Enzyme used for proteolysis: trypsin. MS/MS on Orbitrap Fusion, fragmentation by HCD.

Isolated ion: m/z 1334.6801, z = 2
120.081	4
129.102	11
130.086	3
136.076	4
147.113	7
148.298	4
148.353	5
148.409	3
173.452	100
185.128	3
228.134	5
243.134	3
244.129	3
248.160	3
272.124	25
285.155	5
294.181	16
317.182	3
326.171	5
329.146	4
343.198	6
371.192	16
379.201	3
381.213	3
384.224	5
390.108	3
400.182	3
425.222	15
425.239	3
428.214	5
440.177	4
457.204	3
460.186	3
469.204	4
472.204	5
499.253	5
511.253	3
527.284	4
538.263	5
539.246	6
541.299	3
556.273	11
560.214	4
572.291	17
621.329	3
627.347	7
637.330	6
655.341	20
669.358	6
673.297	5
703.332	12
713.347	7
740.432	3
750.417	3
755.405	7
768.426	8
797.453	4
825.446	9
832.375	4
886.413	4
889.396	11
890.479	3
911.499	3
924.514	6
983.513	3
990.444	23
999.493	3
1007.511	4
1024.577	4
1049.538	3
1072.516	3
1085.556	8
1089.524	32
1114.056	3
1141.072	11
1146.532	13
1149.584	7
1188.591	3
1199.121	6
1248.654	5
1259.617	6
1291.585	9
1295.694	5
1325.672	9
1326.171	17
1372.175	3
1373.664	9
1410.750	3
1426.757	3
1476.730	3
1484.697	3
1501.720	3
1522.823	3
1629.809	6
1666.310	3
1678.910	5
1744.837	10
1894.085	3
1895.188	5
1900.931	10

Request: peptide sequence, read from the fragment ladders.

Precursor (2+) at m/z 1334.6801: neutral mass 2667.346 Da.

y-ion series, C-terminus onward, starting at 19.018 (water plus a proton):
y1 147.113: +128.095 = K
y2 294.181: +147.068 = F
y3 425.222: +131.041 = M
y4 572.291: +147.069 = F
y5 703.332: +131.041 = M
y6 832.375: +129.043 = E
y7 889.396: +57.021 = G
y8 990.444: +101.048 = T
y ion 1146.532: +156.088 = perhaps R, or G + V (order unknown)
y ion 1259.617: +113.085 = L/I
y ion 1373.664: +114.047 = N
y ion 1501.720: +128.056 = Q
y ion 1629.809: +128.089 = K
y ion 1744.837: +115.028 = D
y ion 1900.931: +156.094 = perhaps R, or G + V (order unknown)
Last y -> MH+ (whole peptide): 767.42 = an unassigned stretch

b ladder, read from the N-terminal end, beginning with a proton (1.007):
b ion 272.124: +271.117 = perhaps D + R (order unknown)
b ion 371.192: +99.068 = V
b ion 499.253: +128.061 = Q
b ion 556.273: +57.020 = G
b ion 655.341: +99.068 = V
b ion 768.426: +113.085 = L/I
b ion 825.446: +57.020 = G
b ion 924.514: +99.068 = V
b ion 1295.694: +371.180 = an unassigned stretch
b ion 1522.823: +227.129 = perhaps A + R, or L/I + N, or Q + V (order unknown)
b ion 1678.910: +156.087 = perhaps R, or G + V (order unknown)

Putting the steps together: [271.117 Da]VQGVLGVDKQNL[156.087 Da]TGEMFMFK. This is not a full sequence. Any L could be I.

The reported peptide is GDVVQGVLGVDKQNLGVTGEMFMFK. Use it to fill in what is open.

- GDV: calculated 271.117, observed 271.117
- GV: calculated 156.090, observed 156.087
Whole peptide: calculated 2667.340 Da, measured 2667.346.

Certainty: 99%
Annotated peaks:
147.11	y1
294.18	y2
425.22	y3
572.29	y4
703.33	y5
832.38	y6
889.40	y7
990.44	y8
1146.53	y10
1259.62	y11
1373.66	y12
1501.72	y13
1629.81	y14
1744.84	y15
1900.93	y17
1007.51	y18(2+)
1085.56	y20(2+)
1149.58	y21(2+)
1199.12	y22(2+)
1248.65	y23(2+)
272.12	b3
371.19	b4
499.25	b5
556.27	b6
655.34	b7
768.43	b8
825.45	b9
924.51	b10
1295.69	b13
1522.82	b15
1678.91	b17
890.48	b18(2+)
983.51	b20(2+)
129.10	y1-18
130.09	y1-17
1484.70	y13-17
1141.07	y21-17(2+)
538.26	b6-18
539.25	b6-17
637.33	b7-18
750.42	b8-18
1114.06	b22-17(2+)
244.13	a3
343.20	a4
627.35	a7
740.43	a8
797.45	a9
1325.67	parent-18(2+)
1326.17	parent-17(2+)
228.13	int VQ
285.16	int VQG
384.22	int VVQG
120.08	immonium F